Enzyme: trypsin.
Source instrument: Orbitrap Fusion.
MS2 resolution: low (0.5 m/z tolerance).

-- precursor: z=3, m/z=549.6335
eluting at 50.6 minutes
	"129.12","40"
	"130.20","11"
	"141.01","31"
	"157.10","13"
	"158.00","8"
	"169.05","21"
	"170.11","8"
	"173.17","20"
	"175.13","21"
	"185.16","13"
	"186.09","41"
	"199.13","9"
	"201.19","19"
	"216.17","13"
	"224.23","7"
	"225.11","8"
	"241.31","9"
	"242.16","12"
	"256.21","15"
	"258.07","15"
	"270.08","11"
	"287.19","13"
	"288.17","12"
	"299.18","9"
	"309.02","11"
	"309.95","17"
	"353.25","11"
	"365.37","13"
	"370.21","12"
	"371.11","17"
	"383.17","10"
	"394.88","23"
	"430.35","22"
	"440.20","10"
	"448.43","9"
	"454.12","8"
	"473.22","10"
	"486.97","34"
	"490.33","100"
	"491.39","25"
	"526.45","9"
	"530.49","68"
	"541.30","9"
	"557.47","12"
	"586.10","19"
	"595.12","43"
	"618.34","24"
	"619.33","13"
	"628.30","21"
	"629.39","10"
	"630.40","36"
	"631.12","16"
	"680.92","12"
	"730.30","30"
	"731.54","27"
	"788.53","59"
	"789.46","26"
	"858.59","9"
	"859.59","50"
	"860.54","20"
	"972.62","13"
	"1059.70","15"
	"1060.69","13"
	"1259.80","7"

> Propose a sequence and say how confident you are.
ANTTAESLAGLKPAFR
Certainty: almost certain, 99%
Also possible: -

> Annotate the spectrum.
175.13 (y1), 186.09 (b2), 287.19 (b3), 309.95 (y5^2+), 370.21 (b4-H2O), 394.88 (b8^2+ or y7^2+), 430.35 (y8^2+ or b9^2+), 486.97 (y9^2+), 490.33 (y4), 491.39 (y4 isotope), 530.49 (y10^2+), 595.12 (y11^2+), 618.34 (y5), 619.33 (y5 isotope), 630.40 (y12^2+), 680.92 (y13^2+), 788.53 (y7), 789.46 (y7 isotope), 859.59 (y8), 860.54 (y8 isotope), 972.62 (y9), 1059.70 (y10), 1259.80 (y12)

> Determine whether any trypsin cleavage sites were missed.
No missed cleavages.

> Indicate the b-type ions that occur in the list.
b2 and b3.